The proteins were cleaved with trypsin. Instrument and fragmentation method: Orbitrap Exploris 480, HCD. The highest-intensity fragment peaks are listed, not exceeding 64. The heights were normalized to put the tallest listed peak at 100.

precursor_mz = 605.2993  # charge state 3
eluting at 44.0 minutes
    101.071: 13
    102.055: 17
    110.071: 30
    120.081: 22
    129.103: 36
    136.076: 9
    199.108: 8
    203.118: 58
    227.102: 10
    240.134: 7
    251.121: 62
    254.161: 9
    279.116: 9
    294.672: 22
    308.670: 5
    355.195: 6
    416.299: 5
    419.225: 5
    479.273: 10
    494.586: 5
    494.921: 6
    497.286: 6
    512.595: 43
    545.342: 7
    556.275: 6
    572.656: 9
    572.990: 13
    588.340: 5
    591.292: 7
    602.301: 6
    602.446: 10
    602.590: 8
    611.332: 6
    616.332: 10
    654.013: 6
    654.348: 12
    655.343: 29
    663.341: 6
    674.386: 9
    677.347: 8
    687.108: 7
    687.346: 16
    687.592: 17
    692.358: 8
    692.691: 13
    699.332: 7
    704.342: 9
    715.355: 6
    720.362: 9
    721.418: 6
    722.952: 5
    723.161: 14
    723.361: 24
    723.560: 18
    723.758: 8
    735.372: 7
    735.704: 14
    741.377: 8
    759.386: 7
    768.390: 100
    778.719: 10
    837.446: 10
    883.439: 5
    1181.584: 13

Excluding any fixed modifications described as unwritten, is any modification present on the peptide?
The answer is no.

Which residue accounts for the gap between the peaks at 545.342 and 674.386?
Peak-to-peak difference 129.044; matches glutamate (E), residue mass 129.043.

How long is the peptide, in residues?
Length: 15 residues.

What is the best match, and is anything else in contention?
#1 FMPEKGSAEYEELRK, probability 99%

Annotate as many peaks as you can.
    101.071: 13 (unassigned)
    102.055: 17 (immonium E)
    110.071: 30 (unassigned)
    120.081: 22 (immonium F)
    129.103: 36 (y1-H2O)
    136.076: 9 (immonium Y)
    199.108: 8 (unassigned)
    203.118: 58 (unassigned)
    227.102: 10 (unassigned)
    240.134: 7 (unassigned)
    251.121: 62 (a2)
    254.161: 9 (unassigned)
    279.116: 9 (b2)
    294.672: 22 (unassigned)
    308.670: 5 (unassigned)
    355.195: 6 (internal PEK)
    416.299: 5 (y3)
    419.225: 5 (y6 2+)
    479.273: 10 (unassigned)
    494.586: 5 (unassigned)
    494.921: 6 (unassigned)
    497.286: 6 (unassigned)
    512.595: 43 (y13 3+)
    545.342: 7 (y4)
    556.275: 6 (y14 3+)
    572.656: 9 (unassigned)
    572.990: 13 (unassigned)
    588.340: 5 (unassigned)
    591.292: 7 (y10 2+)
    602.301: 6 (unassigned)
    602.446: 10 (unassigned)
    602.590: 8 (unassigned)
    611.332: 6 (unassigned)
    616.332: 10 (unassigned)
    654.013: 6 (unassigned)
    654.348: 12 (unassigned)
    655.343: 29 (y11 2+)
    663.341: 6 (unassigned)
    674.386: 9 (y5)
    677.347: 8 (unassigned)
    687.108: 7 (unassigned)
    687.346: 16 (unassigned)
    687.592: 17 (unassigned)
    692.358: 8 (unassigned)
    692.691: 13 (unassigned)
    699.332: 7 (unassigned)
    704.342: 9 (unassigned)
    715.355: 6 (unassigned)
    720.362: 9 (unassigned)
    721.418: 6 (unassigned)
    722.952: 5 (unassigned)
    723.161: 14 (unassigned)
    723.361: 24 (unassigned)
    723.560: 18 (unassigned)
    723.758: 8 (unassigned)
    735.372: 7 (unassigned)
    735.704: 14 (unassigned)
    741.377: 8 (unassigned)
    759.386: 7 (y13-H2O 2+)
    768.390: 100 (y13 2+)
    778.719: 10 (unassigned)
    837.446: 10 (y6)
    883.439: 5 (unassigned)
    1181.584: 13 (y10)